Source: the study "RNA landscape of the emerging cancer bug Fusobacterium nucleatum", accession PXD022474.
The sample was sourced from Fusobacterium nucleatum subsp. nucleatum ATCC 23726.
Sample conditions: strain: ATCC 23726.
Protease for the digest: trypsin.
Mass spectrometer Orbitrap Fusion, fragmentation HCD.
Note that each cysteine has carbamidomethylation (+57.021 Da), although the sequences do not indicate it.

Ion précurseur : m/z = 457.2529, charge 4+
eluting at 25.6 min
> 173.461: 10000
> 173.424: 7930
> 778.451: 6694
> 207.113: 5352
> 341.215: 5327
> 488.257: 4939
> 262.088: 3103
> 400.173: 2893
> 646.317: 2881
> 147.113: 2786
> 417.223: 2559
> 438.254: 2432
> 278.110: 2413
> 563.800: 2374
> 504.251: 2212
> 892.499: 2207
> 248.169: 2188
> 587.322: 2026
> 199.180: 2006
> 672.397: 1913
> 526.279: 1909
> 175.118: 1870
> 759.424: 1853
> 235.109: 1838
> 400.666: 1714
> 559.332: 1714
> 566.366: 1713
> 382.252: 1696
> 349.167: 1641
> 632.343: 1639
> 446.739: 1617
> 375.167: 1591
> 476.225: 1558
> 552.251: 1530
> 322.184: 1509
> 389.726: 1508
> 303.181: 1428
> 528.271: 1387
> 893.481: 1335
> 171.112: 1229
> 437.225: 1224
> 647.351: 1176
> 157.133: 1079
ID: LLNM[+15.9949]VLAYNPDKYKK
Probability: 99%
Modifications: oxidation on M4 | Molecular formula: C84H136N20O23S | Bonds covered: 9 of 14 | Taxon: Fusobacterium nucleatum | Neutral mass: 1824.982 Da
Labelled peaks: 147.113 = y1, 199.180 = a2, 341.215 = b3, 375.167 = int. LNM[+15.9949], 389.726 = y6(2+), 446.739 = y7(2+), 488.257 = b4, 528.271 = y8(2+), 563.800 = y9(2+), 566.366 = y4, 587.322 = b5, 632.343 = int. PDKYK, 778.451 = y6, 892.499 = y7